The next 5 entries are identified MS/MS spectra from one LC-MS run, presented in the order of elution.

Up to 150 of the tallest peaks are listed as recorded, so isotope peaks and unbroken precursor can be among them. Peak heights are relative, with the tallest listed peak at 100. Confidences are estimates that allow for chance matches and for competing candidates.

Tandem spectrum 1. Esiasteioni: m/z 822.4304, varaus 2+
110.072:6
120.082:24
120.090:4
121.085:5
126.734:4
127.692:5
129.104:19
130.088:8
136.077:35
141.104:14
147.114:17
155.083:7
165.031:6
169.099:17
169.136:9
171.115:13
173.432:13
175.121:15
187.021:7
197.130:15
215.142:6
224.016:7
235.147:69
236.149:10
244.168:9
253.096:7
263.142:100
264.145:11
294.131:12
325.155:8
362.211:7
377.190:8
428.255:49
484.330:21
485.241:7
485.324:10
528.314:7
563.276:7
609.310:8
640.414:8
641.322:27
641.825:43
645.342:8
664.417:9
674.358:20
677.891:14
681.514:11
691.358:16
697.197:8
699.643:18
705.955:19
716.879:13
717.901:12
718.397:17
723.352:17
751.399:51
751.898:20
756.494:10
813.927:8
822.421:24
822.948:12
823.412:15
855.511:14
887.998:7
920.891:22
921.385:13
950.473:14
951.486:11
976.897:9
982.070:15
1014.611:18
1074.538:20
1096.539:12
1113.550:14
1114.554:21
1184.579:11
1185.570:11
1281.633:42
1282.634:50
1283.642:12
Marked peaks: 147.114 [y(1)]; 609.310 [y(5)]; 723.352 [y(6)]; 950.473 [y(8)]; 1113.550 [y(9)]; 1184.579 [y(10)]; 1281.633 [y(11)]; 641.322 [y(11)²⁺]; 263.142 [b(2)]; 362.211 [b(3)]; 129.104 [y(1)-H2O]; 130.088 [y(1)-NH3]; 235.147 [a(2)]; 120.082 [immonium F]; 136.077 [immonium Y]; 121.085 [immonium F M+1]; 236.149 [a(2) M+1]; 264.145 [b(2) M+1]; 641.825 [y(11)²⁺ M+1]; 1114.554 [y(9) M+1]; 1282.634 [y(11) M+1]; 1283.642 [y(11) M+2]
Interpretation: VYVPAYNLNSNNFK with an M+1 precursor
Confidence: high
Cleavages seen: 8 of 13
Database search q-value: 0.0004

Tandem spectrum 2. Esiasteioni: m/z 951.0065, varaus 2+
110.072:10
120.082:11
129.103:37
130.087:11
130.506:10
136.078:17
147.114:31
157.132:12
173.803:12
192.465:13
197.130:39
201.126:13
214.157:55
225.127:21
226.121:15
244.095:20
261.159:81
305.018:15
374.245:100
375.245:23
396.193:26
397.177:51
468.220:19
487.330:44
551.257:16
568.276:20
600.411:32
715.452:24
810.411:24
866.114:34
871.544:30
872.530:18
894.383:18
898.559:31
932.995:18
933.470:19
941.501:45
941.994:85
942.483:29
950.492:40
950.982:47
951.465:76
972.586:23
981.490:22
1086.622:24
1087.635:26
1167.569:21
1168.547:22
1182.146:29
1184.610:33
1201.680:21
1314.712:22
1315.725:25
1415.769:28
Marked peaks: 147.114 [y(1)]; 261.159 [y(2)]; 374.245 [y(3)]; 487.330 [y(4)]; 600.411 [y(5)]; 715.452 [y(6)]; 871.544 [y(8)]; 972.586 [y(9)]; 1086.622 [y(10)]; 1314.712 [y(12)]; 1415.769 [y(13)]; 129.103 [y(1)-H2O]; 130.087 [y(1)-NH3]; 225.127 [b(2)-NH3]; 396.193 [b(4)-H2O]; 397.177 [b(4)-NH3]; 468.220 [b(5)-NH3]; 568.276 [b(6)-H2O]; 1167.569 [b(12)-H2O]; 1168.547 [b(12)-NH3]; 214.157 [a(2)]; 941.501 [precursor-H2O²⁺]; 941.994 [precursor-NH3²⁺]; 244.095 [int. GDA]; 375.245 [y(3) M+1]; 1315.725 [y(12) M+1]
Interpretation: QLGDATNNNTGVDLILNK with an M+1 precursor
Confidence: high
Cleavages seen: 11 of 17
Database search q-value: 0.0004

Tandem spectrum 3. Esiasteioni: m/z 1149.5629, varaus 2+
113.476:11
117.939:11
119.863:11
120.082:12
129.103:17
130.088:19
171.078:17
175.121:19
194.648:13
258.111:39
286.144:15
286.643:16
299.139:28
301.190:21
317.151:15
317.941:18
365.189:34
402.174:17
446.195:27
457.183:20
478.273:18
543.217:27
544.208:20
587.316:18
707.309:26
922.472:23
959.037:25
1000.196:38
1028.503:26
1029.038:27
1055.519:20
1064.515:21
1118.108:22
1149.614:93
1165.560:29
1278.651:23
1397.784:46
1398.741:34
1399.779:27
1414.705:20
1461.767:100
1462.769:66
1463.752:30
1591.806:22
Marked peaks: 365.189 [y(3)]; 478.273 [y(4)]; 922.472 [y(8)]; 1461.767 [y(13)]; 317.151 [b(3)]; 446.195 [b(4)]; 707.309 [b(6)]; 129.103 [y(1)-H2O]; 130.088 [y(1)-NH3]; 301.190 [y(3)-CH4SO]; 171.078 [b(2)-H2O]; 299.139 [b(3)-H2O]; 543.217 [b(5)-NH3]; 120.082 [immonium F]; 1462.769 [y(13) M+1]
Interpretation: STQENFEPTEVIESDLLAM[+15.9949]K with an M+1 precursor
Confidence: fairly high
Cleavages seen: 7 of 19
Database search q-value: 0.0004

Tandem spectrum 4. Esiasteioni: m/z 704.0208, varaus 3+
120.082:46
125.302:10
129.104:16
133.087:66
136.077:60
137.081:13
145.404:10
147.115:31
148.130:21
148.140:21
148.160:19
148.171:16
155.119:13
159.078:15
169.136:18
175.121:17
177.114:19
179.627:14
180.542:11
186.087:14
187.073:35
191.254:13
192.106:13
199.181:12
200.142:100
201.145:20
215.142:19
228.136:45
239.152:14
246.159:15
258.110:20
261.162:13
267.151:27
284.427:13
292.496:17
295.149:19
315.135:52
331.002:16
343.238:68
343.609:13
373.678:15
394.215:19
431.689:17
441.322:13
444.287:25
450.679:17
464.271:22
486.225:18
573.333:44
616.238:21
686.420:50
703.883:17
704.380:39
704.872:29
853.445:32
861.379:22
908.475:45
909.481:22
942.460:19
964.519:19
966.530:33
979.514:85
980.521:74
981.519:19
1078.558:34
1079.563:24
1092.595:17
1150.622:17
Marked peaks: 147.115 [y(1)]; 343.238 [y(3)]; 444.287 [y(4)]; 573.333 [y(5)]; 686.420 [y(6)]; 1078.558 [y(9)]; 228.136 [b(2)]; 486.225 [b(4)]; 861.379 [b(7)]; 129.104 [y(1)-H2O]; 200.142 [a(2)]; 136.077 [immonium Y]; 137.081 [immonium Y M+1]; 201.145 [a(2) M+1]; 1079.563 [y(9) M+1]
Interpretation: NIEELM[+15.9949]DAVDNYIETPVK with an M+1 precursor
Confidence: high
Cleavages seen: 9 of 17
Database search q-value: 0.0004

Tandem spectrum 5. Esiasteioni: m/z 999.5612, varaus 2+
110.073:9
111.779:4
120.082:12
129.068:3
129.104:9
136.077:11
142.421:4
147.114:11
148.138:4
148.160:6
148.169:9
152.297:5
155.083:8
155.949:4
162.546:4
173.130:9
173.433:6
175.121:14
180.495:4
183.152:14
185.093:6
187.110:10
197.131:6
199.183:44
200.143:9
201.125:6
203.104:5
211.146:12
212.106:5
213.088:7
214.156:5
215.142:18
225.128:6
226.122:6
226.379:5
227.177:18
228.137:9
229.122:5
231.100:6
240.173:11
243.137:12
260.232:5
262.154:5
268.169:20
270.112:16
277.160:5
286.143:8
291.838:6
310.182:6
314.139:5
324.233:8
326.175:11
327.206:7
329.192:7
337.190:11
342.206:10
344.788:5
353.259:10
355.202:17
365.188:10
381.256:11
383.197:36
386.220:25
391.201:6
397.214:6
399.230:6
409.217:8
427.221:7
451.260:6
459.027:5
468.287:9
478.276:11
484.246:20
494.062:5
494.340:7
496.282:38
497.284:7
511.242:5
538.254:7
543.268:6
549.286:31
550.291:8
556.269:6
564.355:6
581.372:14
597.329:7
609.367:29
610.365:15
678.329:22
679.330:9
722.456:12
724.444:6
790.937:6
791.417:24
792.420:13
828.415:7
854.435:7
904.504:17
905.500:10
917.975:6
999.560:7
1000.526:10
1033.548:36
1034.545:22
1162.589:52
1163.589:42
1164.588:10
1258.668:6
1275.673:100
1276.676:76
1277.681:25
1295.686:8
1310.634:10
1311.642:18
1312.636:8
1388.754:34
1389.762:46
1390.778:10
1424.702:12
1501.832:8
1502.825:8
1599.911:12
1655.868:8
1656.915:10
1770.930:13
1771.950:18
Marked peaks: 175.121 [y(1)]; 329.192 [y(3)]; 386.220 [y(4)]; 549.286 [y(5)]; 678.329 [y(6)]; 791.417 [y(7)]; 904.504 [y(8)]; 1033.548 [y(9)]; 1162.589 [y(10)]; 1275.673 [y(11)]; 1388.754 [y(12)]; 1501.832 [y(13)]; 1770.930 [y(16)]; 227.177 [b(2)]; 342.206 [b(3)]; 399.230 [b(4)]; 496.282 [b(5)]; 609.367 [b(6)]; 722.456 [b(7)]; 1258.668 [y(11)-NH3]; 790.937 [y(14)-H2O²⁺]; 478.276 [b(5)-H2O]; 199.183 [a(2)]; 468.287 [a(5)]; 581.372 [a(6)]; 155.083 [int. GP]; 183.152 [int. PI-CO]; 201.125 [int. ID-CO]; 211.146 [int. PI]; 212.106 [int. GGP]; 215.142 [int. LE-CO]; 225.128 [int. LE-H2O]; 229.122 [int. ID]; 243.137 [int. LE]; 268.169 [int. GPI]; 270.112 [int. DGP]; 286.143 [int. IDG]; 324.233 [int. PII]; 381.256 [int. GPII]; 383.197 [int. IDGP]; 136.077 [immonium Y]; 497.284 [b(5) M+1]; 550.291 [y(5) M+1]; 679.330 [y(6) M+1]; 792.420 [y(7) M+1]; 905.500 [y(8) M+1]; 1034.545 [y(9) M+1]; 1163.589 [y(10) M+1]; 1164.588 [y(10) M+2]; 1276.676 [y(11) M+1]; 1277.681 [y(11) M+2]; 1389.762 [y(12) M+1]; 1502.825 [y(13) M+1]
Interpretation: IIDGPIILEELLEYGGPR with an M+1 precursor
Confidence: high
Cleavages seen: 15 of 17
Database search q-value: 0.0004

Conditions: Protease: trypsin. Spectra were recorded on Orbitrap Fusion using HCD fragmentation.